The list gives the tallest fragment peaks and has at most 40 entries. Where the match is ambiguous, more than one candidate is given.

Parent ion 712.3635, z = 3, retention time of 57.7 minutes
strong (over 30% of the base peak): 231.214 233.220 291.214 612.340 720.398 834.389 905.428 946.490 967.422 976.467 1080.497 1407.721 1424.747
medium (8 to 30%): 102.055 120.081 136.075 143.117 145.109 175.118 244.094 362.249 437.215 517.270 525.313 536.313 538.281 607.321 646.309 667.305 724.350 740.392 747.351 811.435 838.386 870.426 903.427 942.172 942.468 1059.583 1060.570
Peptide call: [iTRAQ4plex]-M[Oxidation]FVADGGELLMAQSYAK[iTRAQ4plex], 0.99
Chemical formula: C89[13C]6H151N21[15N]2O28S2
Calculated mass: 2134.0682 Da
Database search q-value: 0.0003
Neutral mass: 2134.069 Da
Peak identities: y(1) +K[iTRAQ4plex] 291.214; y(2) +A 362.249; y(3) +Y 525.313; y(4) +S 612.340; y(5) +Q 740.392; y(6) +A 811.435; y(7) +M 942.468; b(3) +[iTRAQ4plex]-M[Oxidation]FV 538.281; b(5) +AD 724.350; b(7) +GG 838.386; b(8) +E 967.422; b(9) +L 1080.497; b(8)-CH4SO 903.427; imm(E) 102.055; imm(F) 120.081; imm(Y) 136.075; cleaved tag 145.109

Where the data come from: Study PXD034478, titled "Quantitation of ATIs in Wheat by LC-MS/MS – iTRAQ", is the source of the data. The study's record names Triticum aestivum and Triticum turgidum subsp. durum. Amylase/trypsin inhibitors (ATIs) were silenced in common wheat (Bobwhite, by RNAi) and durum wheat (Svevo, by CRISPR-Cas9 editing), and controls and silenced lines were compared by several LC-MS/MS quantitation approaches. In this iTRAQ dataset each durum or common wheat repetition combined the control cultivar (two channels) and one silenced line (two channels) in a 4-plex, fractionated into 12 high-pH fractions. Flour extracted with 50% 1-propanol/Tris/DTT (total extractable protein), acetone precipitation, trypsin digestion, iTRAQ 4-plex labelling, high-pH RP fractionation into 12 fractions, nanoLC on PepMap C18 with Q Exactive HF DDA. Sample details: material: wholemeal flour (grain); extract: total extractable protein (50% 1-propanol, Tris-HCl, DTT), tryptic peptides; itraq mix: control cultivar (114, 116) and ATI-silenced line (115, 117). Proteins were proteolysed with trypsin. The instrument was Q Exactive HF.